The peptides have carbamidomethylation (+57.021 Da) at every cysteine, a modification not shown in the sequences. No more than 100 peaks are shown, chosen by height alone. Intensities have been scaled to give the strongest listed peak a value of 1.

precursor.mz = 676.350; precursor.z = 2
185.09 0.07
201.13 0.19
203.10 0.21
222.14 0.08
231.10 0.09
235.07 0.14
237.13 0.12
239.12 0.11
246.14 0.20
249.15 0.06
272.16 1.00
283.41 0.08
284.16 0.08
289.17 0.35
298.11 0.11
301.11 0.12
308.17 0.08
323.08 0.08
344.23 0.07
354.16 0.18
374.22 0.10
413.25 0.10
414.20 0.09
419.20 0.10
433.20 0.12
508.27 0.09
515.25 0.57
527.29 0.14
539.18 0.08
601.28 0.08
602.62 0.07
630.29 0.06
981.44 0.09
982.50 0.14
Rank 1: TVAVHTLDPENR
Posterior probability: 90%
Modifications: none; Molecular formula: C57H94N18O20; Theoretical neutral mass: 1350.6892 Da; Source protein: Complement C3 (C3, A0ABI8ASK7)
Ions assigned: 201.13 [b2]; 239.12 [int. HT]; 272.16 [b3]; 289.17 [y2]; 414.20 [y7-17^2]; 515.25 [y4]; 630.29 [y5]

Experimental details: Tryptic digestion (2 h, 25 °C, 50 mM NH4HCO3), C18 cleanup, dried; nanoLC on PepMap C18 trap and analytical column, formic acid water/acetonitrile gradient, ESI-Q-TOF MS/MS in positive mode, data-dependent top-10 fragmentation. The sample: extract: tryptic peptide digest. Proteins were cut into peptides with trypsin. Measurements were performed with timsTOF HT as the instrument.